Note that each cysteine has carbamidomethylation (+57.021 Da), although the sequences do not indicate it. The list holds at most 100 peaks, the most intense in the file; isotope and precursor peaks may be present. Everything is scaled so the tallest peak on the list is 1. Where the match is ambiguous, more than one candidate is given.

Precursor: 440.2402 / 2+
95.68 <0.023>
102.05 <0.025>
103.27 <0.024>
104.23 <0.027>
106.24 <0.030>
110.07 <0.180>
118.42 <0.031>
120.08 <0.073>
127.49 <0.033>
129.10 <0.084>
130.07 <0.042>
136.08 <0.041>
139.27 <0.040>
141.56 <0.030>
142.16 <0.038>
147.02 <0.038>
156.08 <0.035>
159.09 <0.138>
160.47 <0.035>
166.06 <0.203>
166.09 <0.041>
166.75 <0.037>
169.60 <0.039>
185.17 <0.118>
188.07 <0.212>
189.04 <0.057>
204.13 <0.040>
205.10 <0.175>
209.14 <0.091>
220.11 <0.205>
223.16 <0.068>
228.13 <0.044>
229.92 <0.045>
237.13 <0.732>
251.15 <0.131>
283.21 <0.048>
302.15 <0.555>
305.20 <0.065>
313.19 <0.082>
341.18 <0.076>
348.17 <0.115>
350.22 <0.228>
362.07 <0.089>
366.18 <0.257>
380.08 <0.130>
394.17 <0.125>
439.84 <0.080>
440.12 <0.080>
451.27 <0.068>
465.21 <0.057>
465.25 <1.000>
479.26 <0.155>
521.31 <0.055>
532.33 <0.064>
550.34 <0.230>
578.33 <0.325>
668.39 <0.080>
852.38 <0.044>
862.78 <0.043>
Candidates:
#1 VHLDIPW (99%)
Formula: C43H62N10O10 | Monoisotopic mass: 878.4650 Da | Error: +0.9 ppm | Share of listed intensity explained: 59% | Bonds covered: 5 of 6 | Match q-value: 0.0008 | Source protein: Membrane insertase YidC/Oxa/ALB C-terminal domain-containing protein (oxa-1, O02207) | Taxon: Caenorhabditis elegans | Neutral mass: 878.466 Da | Termini: one end was not made by the enzyme | Stretches of unproven order: V1-H2
Fragment ions: y1 (205.10) | y2 (302.15) | b2 (237.13) | b3 (350.22) | b4 (465.25) | b5 (578.33) | a2 (209.14) | a5 (550.34) | internal-HL-CO (223.16) | internal-HL (251.15) | internal-HLD (366.18) | internal-HLDI (479.26) | imm H (110.07) | imm W (159.09)

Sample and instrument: Organism(s): Caenorhabditis elegans. Experimental condition: strain: syp-4::ha(ie29); gfp::cosa-1(meIs8); genotype: HA-tagged SYP-4, GFP-tagged COSA-1; material: meiotic nuclei from germline; time: young adult (48 hours after L1); medium: peptone-enriched nematode growth medium with E. coli OP50; treatment: bait: anti-HA antibody (SYP-4::HA); extract: anti-HA immunoprecipitation, in-gel digestion. Proteins were cut into peptides with chymotrypsin.